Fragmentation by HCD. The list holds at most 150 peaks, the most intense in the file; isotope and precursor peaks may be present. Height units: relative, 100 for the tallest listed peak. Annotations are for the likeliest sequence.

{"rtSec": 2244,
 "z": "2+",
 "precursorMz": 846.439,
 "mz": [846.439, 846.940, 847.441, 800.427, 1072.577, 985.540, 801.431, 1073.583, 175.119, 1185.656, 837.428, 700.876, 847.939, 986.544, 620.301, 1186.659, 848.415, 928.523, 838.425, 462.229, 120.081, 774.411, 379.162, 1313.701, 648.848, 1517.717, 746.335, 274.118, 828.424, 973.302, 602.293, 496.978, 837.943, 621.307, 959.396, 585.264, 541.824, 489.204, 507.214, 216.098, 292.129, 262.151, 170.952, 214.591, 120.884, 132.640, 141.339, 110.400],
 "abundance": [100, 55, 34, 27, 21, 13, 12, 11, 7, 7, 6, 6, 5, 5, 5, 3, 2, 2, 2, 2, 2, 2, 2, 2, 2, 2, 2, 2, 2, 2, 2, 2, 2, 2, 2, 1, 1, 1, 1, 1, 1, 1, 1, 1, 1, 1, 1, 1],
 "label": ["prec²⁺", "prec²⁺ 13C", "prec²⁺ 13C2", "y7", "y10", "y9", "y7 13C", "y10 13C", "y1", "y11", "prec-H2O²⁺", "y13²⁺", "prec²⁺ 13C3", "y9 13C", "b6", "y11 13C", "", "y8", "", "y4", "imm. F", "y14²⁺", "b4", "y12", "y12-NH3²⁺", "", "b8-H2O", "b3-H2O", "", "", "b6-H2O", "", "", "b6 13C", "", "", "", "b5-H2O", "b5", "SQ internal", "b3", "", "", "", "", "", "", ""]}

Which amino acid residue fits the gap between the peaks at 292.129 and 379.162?
The spacing of 87.033 matches serine (S), whose residue mass is 87.032.

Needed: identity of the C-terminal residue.
Residue: arginine (R).

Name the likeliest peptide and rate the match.
GSFSQLSGKPQLTADR
How sure: 99%
Other possibilities: n/a

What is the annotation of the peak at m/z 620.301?
It is b6 at m/z 620.301: the first 6 residues (GSFSQL), charge 1+.

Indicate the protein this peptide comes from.
Golgi-associated RAB2 interactor protein 1A (GARIN1A, Q6NXP2), residues 230 to 245.

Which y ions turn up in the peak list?
y1, y4, y7, y8, y9, y10, y11, y12, y13 and y14.

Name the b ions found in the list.
b3, b4, b5 and b6.